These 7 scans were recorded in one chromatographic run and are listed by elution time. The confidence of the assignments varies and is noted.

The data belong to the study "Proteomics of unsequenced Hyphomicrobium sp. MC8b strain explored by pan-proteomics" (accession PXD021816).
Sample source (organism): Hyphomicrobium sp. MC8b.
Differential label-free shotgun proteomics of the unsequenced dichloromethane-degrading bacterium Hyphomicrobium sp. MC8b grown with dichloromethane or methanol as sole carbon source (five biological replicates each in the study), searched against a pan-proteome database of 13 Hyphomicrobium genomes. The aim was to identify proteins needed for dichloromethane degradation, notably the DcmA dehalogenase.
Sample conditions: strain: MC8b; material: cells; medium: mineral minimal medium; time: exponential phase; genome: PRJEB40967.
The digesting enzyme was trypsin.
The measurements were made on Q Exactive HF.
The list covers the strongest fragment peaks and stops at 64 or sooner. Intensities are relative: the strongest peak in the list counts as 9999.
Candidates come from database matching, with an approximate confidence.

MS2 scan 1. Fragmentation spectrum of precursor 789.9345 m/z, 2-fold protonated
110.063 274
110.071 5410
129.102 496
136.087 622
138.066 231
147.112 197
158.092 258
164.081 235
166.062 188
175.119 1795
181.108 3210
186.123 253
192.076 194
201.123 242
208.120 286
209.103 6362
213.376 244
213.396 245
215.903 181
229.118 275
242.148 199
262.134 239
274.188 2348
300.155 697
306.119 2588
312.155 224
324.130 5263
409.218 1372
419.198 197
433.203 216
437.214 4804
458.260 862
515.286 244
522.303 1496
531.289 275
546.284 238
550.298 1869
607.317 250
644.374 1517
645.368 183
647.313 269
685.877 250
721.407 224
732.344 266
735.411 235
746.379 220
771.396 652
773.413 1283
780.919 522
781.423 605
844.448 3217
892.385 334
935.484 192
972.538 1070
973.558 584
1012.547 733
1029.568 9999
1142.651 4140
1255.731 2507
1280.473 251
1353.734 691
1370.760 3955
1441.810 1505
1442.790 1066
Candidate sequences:
#1 HAE(me)AIAKAEIQEVR - very likely
Elemental formula: C68H115N21O22; Calculated monoisotopic mass: 1577.8526 Da; Error: +1.2 ppm; Share of listed intensity explained: 46%; Order not shown by the fragments: E3-I5, Q11-E12
What each peak is: y1 +R at 175.119; y2 +V at 274.188; y4 +QE at 531.289; y5 +I at 644.374; y6 +E at 773.413; y7 +A at 844.448; y8 +K at 972.538; y9^2 +A at 522.303; y12 +E(me)AI at 1370.760; y12^2 at 685.877; y13 +A at 1441.810; y13^2 at 721.407; b2 +HA at 209.103; b6 at 607.317; b7 +K at 735.411; b9 +AE at 935.484; y1-NH3 at 158.092; y12-NH3 at 1353.734; a2 at 181.108; p-H2O^2 at 780.919; p-NH3^2 at 781.423; int(EV-CO) at 201.123; int(EV) at 229.118; int(IQ) at 242.148; immonium H at 110.071

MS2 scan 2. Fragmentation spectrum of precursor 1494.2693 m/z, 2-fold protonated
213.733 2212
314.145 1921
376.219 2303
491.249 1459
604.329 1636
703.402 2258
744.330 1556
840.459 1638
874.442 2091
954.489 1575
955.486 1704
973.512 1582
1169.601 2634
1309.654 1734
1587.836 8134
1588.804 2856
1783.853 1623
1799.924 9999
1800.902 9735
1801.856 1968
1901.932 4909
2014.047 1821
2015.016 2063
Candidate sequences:
#1 IVQGQGSGFVITPDGYVVTNNHVIDGATK via the M+1 peak - long shot
#2 IVQGQGSGFVITPDGYVVTNN(deam)HVIDGATK - long shot
#3 IVQGQGSGFVITPDGYVVTN(deam)NHVIDGATK - long shot
What each peak is (best match): y4 at 376.219; y5 +D at 491.249; y6 +I at 604.329; y7 +V at 703.402; y8 +H at 840.459; y9 +N at 954.489; y11 +TN at 1169.601; y15 at 1587.836; y17 +PD at 1799.924; y19 +IT at 2014.047; b9 at 874.442; b10 +V at 973.512; b10-H2O at 955.486; b18-NH3 at 1800.902; b19-NH3 at 1901.932; b20-H2O at 2015.016; int(QGQ) at 314.145

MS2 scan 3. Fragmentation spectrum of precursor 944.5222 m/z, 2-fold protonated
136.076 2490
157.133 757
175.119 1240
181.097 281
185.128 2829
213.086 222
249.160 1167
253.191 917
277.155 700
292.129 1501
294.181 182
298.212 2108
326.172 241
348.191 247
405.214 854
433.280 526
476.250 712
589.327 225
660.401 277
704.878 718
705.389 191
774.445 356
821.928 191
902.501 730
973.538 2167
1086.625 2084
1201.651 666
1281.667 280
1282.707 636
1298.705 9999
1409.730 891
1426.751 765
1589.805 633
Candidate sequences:
#1 LALYQPDIAQNTGTILR via the M+1 peak - near certain
Elemental formula: C84H139N23O26; Calculated monoisotopic mass: 1886.0262 Da; Share of listed intensity explained: 92%; Order not shown by the fragments: L1-A2, T12-L16
What each peak is: y1 +R at 175.119; y6 at 660.401; y7 +N at 774.445; y8 +Q at 902.501; y9 +A at 973.538; y10 +I at 1086.625; y11 +D at 1201.651; y12 +P at 1298.705; y13 +Q at 1426.751; y14 +Y at 1589.805; b2 +LA at 185.128; b3 +L at 298.212; b5 +YQ at 589.327; y12-NH3 at 1281.667; y13-NH3 at 1409.730; y13-H2O^2 at 704.878; a2 at 157.133; int(PD) at 213.086; int(LY-CO) at 249.160; int(LY) at 277.155; int(YQ) at 292.129; int(PDI) at 326.172; int(ALY) at 348.191; int(LYQ) at 405.214; int(ALYQ) at 476.250; immonium Y at 136.076

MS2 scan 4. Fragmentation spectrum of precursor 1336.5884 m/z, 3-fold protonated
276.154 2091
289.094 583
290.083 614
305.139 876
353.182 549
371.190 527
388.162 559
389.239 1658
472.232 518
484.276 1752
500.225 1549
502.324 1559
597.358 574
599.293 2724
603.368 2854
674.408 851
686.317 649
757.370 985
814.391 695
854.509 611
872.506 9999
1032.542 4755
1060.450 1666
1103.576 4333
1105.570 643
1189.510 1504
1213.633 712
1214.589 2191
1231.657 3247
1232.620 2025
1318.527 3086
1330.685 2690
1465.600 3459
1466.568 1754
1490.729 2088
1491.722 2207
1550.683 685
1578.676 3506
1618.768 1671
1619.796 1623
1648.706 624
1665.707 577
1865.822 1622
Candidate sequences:
#1 GFASHVSAGM(ox)DEEFLASEC(cam)VSC(cam)GAC(cam)VQAC(cam)PTATLIEK via the M+2 peak - near certain
Elemental formula: C166H261N45O60S5; Calculated monoisotopic mass: 4004.7359 Da; Share of listed intensity explained: 72%; Order not shown by the fragments: G1-H5, M10-A16, S17-V20, S21-C22, G23-A24, P30-T31, E36-K37
What each peak is: y2 +EK at 276.154; y3 +I at 389.239; y4 +L at 502.324; y5 +T at 603.368; y6 +A at 674.408; y8 +PT at 872.506; y9 +C(cam) at 1032.542; y10 +A at 1103.576; y11 +Q at 1231.657; y12 +V at 1330.685; y13 +C(cam) at 1490.729; y15 +GA at 1618.768; y17 +SC(cam) at 1865.822; b5 at 500.225; b6 +V at 599.293; b7 +S at 686.317; b8 +A at 757.370; b9 +G at 814.391; b16 at 1665.707; y8-H2O at 854.509; y11-H2O at 1213.633; y11-NH3 at 1214.589; a5 at 472.232; int(C(cam)GA) at 289.094; int(PTAT) at 371.190; int(C(cam)VQ) at 388.162; int(PTATL) at 484.276; int(PTATLI) at 597.358; y13 isotope at 1491.722

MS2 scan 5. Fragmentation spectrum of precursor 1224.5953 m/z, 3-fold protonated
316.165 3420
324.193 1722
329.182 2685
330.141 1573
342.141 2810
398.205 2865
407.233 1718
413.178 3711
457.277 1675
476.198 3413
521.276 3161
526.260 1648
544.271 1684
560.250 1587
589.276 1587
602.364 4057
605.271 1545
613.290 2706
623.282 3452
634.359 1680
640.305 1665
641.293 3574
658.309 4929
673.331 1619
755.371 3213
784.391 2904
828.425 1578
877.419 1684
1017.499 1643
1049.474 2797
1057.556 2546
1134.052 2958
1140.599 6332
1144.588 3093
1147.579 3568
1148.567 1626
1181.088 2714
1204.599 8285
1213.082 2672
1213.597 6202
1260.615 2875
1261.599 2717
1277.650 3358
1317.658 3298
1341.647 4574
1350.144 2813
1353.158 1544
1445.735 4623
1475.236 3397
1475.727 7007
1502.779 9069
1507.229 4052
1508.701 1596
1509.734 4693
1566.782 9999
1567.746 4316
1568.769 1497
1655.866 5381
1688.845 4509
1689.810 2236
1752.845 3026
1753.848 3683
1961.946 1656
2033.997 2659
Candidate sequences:
#1 LAGSSGANPFAC(cam)ISAGIAC(cam)LWGPAHGGANEAALNM(ox)LK via the M+1 peak - very likely
Elemental formula: C158H248N46O49S3; Calculated monoisotopic mass: 3669.7490 Da; Share of listed intensity explained: 59%; Order not shown by the fragments: L1-S4, S5-A7, F10-I13, S14-A15, G16-L20, P23-A24, G27-A32, M35-K37
What each peak is: y3 +M(ox)LK at 407.233; y4 +N at 521.276; y5 +L at 634.359; y11 at 1147.579; y12 +G at 1204.599; y13 +H at 1341.647; y15 +PA at 1509.734; y16 +G at 1566.782; y17 +W at 1752.845; y22^2 at 1134.052; y24^2 +SA at 1213.082; y29^2 at 1507.229; b4 at 329.182; b7 +SGA at 544.271; b8 +N at 658.309; b9 +P at 755.371; y4-CH4SO at 457.277; y12-CH4SO at 1140.599; y16-CH4SO at 1502.779; y17-CH4SO at 1688.845; y24-CH4SO^2 at 1181.088; y25-H2O^2 at 1260.615; y29-CH4SO^2 at 1475.236; b5-H2O at 398.205; b7-H2O at 526.260; b8-H2O at 640.305; b8-NH3 at 641.293; b36-H2O^2 at 1753.848; int(PFA) at 316.165; int(SGAN) at 330.141; int(PFAC(cam)) at 476.198; int(PFAC(cam)I) at 589.276; y29-CH4SO^2 isotope at 1475.727

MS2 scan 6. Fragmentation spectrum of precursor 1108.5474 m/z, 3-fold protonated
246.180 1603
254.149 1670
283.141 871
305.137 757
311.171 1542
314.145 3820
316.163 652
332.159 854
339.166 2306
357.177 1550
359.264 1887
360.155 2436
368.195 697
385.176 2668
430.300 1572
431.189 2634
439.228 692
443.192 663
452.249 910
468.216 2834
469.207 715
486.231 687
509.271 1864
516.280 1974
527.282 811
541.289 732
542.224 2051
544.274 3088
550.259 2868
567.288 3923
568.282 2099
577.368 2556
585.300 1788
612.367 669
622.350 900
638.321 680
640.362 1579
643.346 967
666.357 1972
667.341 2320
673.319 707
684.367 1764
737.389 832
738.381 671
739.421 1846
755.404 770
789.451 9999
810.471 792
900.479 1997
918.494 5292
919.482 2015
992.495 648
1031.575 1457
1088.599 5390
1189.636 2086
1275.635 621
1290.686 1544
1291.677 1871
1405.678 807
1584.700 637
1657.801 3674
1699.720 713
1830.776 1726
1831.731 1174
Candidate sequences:
#1 NAQATVVAPTGTIGLVM(ox)DC(cam)DTTGIEPDFALVK via the M+3 peak - very likely
Elemental formula: C143H234N36O50S2; Calculated monoisotopic mass: 3319.6316 Da; Share of listed intensity explained: 62%; Order not shown by the fragments: N1-Q3, P9-D20, P26-D27, V31-K32
What each peak is: y2 +VK at 246.180; y3 +L at 359.264; y4 +A at 430.300; y5 +F at 577.368; y7 +PD at 789.451; y8 +E at 918.494; y9 +I at 1031.575; y10 +G at 1088.599; y11 +T at 1189.636; y12 +T at 1290.686; b3 +NAQ at 314.145; b4 +A at 385.176; b5 +T at 486.231; b6 +V at 585.300; b7 +V at 684.367; b8 +A at 755.404; y8-H2O at 900.479; b5-H2O at 468.216; b5-NH3 at 469.207; b6-H2O at 567.288; b7-H2O at 666.357; b7-NH3 at 667.341; b8-H2O at 737.389; b8-NH3 at 738.381; int(PTGT) at 357.177; int(PDF) at 360.155; int(PDFA) at 431.189; int(PTGTIG) at 527.282; int(PDFAL) at 544.274; int(PDFALV) at 643.346

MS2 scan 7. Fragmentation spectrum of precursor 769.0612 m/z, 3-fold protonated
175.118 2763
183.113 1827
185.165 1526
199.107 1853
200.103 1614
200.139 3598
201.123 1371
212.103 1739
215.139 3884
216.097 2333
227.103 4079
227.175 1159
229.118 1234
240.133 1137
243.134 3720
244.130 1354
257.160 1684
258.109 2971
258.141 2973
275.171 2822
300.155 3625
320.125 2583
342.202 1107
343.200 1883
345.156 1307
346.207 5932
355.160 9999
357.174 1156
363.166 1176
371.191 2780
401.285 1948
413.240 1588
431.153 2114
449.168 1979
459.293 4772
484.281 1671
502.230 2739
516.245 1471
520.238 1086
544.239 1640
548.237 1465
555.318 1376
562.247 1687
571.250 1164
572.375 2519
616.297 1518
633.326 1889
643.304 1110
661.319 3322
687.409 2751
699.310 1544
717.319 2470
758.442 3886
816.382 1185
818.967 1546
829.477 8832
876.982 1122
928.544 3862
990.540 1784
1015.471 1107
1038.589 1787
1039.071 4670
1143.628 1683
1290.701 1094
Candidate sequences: no peptide assigned